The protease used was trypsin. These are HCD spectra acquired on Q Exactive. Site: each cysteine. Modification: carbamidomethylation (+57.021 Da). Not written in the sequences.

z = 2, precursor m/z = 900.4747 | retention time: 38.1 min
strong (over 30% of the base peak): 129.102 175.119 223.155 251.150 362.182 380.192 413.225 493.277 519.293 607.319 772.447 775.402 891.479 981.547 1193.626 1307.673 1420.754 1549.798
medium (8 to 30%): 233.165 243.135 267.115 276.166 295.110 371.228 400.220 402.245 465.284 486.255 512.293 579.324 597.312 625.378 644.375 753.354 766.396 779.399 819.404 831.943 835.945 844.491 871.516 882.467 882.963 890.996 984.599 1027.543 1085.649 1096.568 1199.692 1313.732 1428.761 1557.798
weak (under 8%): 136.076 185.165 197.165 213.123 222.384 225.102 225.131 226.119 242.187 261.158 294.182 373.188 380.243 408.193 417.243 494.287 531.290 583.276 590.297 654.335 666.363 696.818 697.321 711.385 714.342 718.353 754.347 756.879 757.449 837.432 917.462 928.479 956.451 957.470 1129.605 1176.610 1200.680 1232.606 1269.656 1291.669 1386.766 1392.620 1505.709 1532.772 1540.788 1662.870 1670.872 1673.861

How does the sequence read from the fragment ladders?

The neutral mass is 1798.935 Da for the 2+ precursor at m/z 900.4747.

The y-ion series, read from the C-terminus, with a start of 19.018 (water plus a proton):
y1 175.119: +156.101 = R
y3 402.245: +227.126 = tentatively A + R, or L/I + N, or Q + V, order unknown
y4 531.290: +129.045 = E
y5 644.375: +113.085 = L/I
y6 757.449: +113.074 = L/I
y7 844.491: +87.042 = S
y8 981.547: +137.056 = H
y9 1096.568: +115.021 = D
y10 1193.626: +97.058 = P
y11 1307.673: +114.047 = N
y12 1420.754: +113.081 = L/I
y13 1549.798: +129.044 = E
y14 1662.870: +113.072 = L/I
Intact peptide (MH+) less the final y ion: 137.07 = H

b ions read from the N-terminal end; the starting point is a proton (1.007):
b2 251.150: +250.143 = tentatively H + L/I, order unknown
b3 380.192: +129.042 = E
b4 493.277: +113.085 = L/I
b5 607.319: +114.042 = N
b7 819.404: +212.085 = tentatively D + P, order unknown
b8 956.451: +137.047 = H
b ion 1269.656: +313.205 = a gap (residues unknown)

Result: HLELNPDHSLLE[227.126 Da]R, incomplete where a mass is shown. Any L could be I.

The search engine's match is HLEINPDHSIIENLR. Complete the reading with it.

227.126 = NL (calculated 227.127)
The whole peptide comes to 1798.933 Da, against 1798.935 measured.

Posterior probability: 0.99
Peak annotations:
175.119  y(1)
223.155  a(2)
243.135  LE internal
251.150  b(2)
362.182  b(3)-H2O
380.192  b(3)
402.245  y(3)
465.284  a(4)
493.277  b(4)
531.290  y(4)
579.324  a(5)
590.297  b(5)-NH3
597.312  y(10)^2
607.319  b(5)
644.375  y(5)
654.335  y(11)^2
756.879  b(13)^2
757.449  y(6)
766.396  y(13)-H2O^2
775.402  y(13)^2
819.404  b(7)
831.943  y(14)^2
844.491  y(7)
891.479  precursor-H2O^2
956.451  b(8)
981.547  y(8)
1096.568  y(9)
1176.610  y(10)-NH3
1193.626  y(10)
1269.656  b(11)
1307.673  y(11)
1420.754  y(12)
1532.772  y(13)-NH3
1549.798  y(13)
1662.870  y(14)